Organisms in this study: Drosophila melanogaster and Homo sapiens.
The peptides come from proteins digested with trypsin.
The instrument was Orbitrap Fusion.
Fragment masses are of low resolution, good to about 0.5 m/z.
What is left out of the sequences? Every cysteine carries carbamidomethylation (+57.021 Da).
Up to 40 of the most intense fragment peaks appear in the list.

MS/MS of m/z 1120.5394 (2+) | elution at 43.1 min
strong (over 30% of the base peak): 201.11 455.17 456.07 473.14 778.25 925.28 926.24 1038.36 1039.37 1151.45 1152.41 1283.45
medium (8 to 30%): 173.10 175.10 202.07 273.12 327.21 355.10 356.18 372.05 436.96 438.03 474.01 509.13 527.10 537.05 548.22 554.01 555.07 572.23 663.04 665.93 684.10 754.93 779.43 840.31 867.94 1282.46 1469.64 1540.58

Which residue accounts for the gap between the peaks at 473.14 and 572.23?
It works out to 99.09, which fits valine (V) (residue mass 99.07).

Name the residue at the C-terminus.
That is arginine (R).

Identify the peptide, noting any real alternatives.
1. TVSNAVEAWMLLFDDEMLR 0.99

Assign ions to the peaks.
{"175.10": "y1", "548.22": "y4", "663.04": "y5", "778.25": "y6", "925.28": "y7", "1038.36": "y8", "1151.45": "y9", "1282.46": "y10", "201.11": "b2", "473.14": "b5", "572.23": "b6", "455.17": "b5-H2O", "456.07": "b5-NH3", "555.07": "b6-NH3", "684.10": "b7-NH3", "173.10": "a2", "474.01": "b5 isotope", "779.43": "y6 isotope", "926.24": "y7 isotope", "1152.41": "y9 isotope"}

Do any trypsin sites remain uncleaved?
Missed cleavages: none.